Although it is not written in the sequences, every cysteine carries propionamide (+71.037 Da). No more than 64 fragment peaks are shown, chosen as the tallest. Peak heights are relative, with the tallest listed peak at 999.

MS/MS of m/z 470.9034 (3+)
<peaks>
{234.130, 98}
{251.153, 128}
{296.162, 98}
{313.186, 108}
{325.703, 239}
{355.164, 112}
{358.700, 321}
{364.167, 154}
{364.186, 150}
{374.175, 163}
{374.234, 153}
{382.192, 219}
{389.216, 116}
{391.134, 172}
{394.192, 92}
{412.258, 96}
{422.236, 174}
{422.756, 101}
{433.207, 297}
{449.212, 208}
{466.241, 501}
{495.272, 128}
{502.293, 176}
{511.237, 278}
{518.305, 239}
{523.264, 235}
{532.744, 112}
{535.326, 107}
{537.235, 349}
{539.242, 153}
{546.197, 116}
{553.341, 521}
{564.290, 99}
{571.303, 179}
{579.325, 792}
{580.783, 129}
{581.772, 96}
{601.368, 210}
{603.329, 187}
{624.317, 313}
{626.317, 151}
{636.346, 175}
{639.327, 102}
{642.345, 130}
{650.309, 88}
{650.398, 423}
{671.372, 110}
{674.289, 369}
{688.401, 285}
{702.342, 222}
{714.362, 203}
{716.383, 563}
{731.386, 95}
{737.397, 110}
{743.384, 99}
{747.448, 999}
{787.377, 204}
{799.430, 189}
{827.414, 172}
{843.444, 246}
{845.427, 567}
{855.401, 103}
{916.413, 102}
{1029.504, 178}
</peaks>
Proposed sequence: LHMLELHCESK, probability 99%
PTMs: only the fixed ones
Formula: C60H99N17O18S2
Calculated monoisotopic mass: 1409.6795 Da
Precursor mass error: +6.2 ppm
Explained intensity: 20%
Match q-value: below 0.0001
Source protein: Neural cell adhesion molecule L1-like protein (CHL1, O00533)
Species: Homo sapiens
Neutral mass: 1409.688 Da
Fragment assignments:
<peaks>
{234.130, 98} ?
{251.153, 128} b2
{296.162, 98} ?
{313.186, 108} ?
{325.703, 239} ?
{355.164, 112} ?
{358.700, 321} ?
{364.167, 154} ?
{364.186, 150} b3-H2O
{374.175, 163} ?
{374.234, 153} ?
{382.192, 219} b3
{389.216, 116} ?
{391.134, 172} ?
{394.192, 92} y6^2+
{412.258, 96} ?
{422.236, 174} ?
{422.756, 101} ?
{433.207, 297} y10^3+
{449.212, 208} ?
{466.241, 501} ?
{495.272, 128} b4
{502.293, 176} ?
{511.237, 278} ?
{518.305, 239} ?
{523.264, 235} ?
{532.744, 112} ?
{535.326, 107} ?
{537.235, 349} y4
{539.242, 153} ?
{546.197, 116} ?
{553.341, 521} ?
{564.290, 99} ?
{571.303, 179} ?
{579.325, 792} ?
{580.783, 129} y9^2+
{581.772, 96} ?
{601.368, 210} ?
{603.329, 187} ?
{624.317, 313} b5
{626.317, 151} ?
{636.346, 175} ?
{639.327, 102} ?
{642.345, 130} ?
{650.309, 88} ?
{650.398, 423} ?
{671.372, 110} ?
{674.289, 369} y5
{688.401, 285} ?
{702.342, 222} ?
{714.362, 203} ?
{716.383, 563} ?
{731.386, 95} ?
{737.397, 110} b6
{743.384, 99} ?
{747.448, 999} ?
{787.377, 204} y6
{799.430, 189} ?
{827.414, 172} ?
{843.444, 246} ?
{845.427, 567} ?
{855.401, 103} ?
{916.413, 102} y7
{1029.504, 178} y8
</peaks>

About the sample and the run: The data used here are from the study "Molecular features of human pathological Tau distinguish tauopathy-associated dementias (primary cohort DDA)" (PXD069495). The analysed material came from Homo sapiens. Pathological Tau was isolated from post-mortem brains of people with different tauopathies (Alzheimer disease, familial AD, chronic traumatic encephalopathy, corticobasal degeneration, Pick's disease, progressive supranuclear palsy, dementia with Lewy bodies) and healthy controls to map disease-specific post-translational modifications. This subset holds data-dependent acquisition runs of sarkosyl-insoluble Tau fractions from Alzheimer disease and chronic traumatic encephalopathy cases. Experimental condition: material: cerebral cortex; clinical group: chronic traumatic encephalopathy; extract: sarkosyl-insoluble fraction. The sample was digested using trypsin. Acquired on timsTOF Pro.